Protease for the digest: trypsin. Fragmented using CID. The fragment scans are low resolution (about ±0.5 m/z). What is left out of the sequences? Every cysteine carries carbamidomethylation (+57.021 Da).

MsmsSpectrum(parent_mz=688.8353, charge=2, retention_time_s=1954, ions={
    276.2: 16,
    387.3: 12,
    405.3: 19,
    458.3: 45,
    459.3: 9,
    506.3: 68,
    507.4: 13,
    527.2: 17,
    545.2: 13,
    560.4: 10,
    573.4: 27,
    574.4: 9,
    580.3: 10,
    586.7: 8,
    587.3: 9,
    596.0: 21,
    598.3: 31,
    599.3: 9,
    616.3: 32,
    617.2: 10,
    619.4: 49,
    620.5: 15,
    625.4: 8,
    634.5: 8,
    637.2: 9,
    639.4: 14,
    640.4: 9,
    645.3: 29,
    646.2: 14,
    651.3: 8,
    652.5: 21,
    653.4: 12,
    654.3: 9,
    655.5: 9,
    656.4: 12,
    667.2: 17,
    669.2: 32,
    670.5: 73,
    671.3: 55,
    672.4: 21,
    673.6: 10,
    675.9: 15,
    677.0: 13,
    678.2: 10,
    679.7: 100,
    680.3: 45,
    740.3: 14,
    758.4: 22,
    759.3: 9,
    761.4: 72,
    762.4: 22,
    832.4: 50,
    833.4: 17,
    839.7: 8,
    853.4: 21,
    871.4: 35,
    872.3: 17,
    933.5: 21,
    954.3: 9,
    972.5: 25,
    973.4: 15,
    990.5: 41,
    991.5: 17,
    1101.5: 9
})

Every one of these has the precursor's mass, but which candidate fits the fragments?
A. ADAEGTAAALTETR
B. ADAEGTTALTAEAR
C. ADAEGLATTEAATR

A = ADAEGTAAALTETR. A count of matched b and y ions gives 18 for A, 9 for B and 8 for C.

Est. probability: 99%
Explained peaks: 679.7 = prec-H2O 2+ | 761.4 = y7 | 506.3 = y4 | 832.4 = y8 | 619.4 = y5 | 990.5 = y10 | 871.4 = b10 | 616.3 = b7 | 598.3 = b7-H2O | 972.5 = b11 | 758.4 = b9 | 762.4 = y7 isotope | 596.0 = y12 2+ | 853.4 = b10-H2O | 933.5 = y9 | 405.3 = y3 | 527.2 = b6-H2O | 991.5 = y10 isotope | 872.3 = b10 isotope | 833.4 = y8 isotope | 276.2 = y2 | 973.4 = b11 isotope | 620.5 = y5 isotope | 740.3 = b9-H2O | 545.2 = b6 | 507.4 = y4 isotope | 617.2 = b7 isotope | 560.4 = y11 2+ | 599.3 = b7-H2O isotope | 759.3 = b9 isotope | 1101.5 = b12